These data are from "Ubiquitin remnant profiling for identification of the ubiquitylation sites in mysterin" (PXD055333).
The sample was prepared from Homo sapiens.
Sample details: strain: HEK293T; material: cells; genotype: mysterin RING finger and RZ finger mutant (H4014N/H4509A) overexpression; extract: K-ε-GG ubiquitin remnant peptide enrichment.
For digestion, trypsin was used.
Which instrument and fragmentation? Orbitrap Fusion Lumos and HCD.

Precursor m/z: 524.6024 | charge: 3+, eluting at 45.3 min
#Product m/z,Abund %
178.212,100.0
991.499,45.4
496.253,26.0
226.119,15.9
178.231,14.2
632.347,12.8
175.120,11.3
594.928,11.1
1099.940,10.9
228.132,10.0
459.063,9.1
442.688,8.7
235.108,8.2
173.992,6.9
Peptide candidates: {"LNQPQPDFTK(gg)NR": "90%"}
Chemical formula: C67H106N22O22
Intensity explained: 36%
Protein's organism: Homo sapiens
Observed mass: 1570.785 Da
Stretches of unproven order: L1-N2, Q3-Q5, P6-F8, T9-N11
Assignments:
m/z 991.499: y7
m/z 496.253: y7(2+)
m/z 632.347: y4
m/z 175.120: y1
m/z 228.132: b2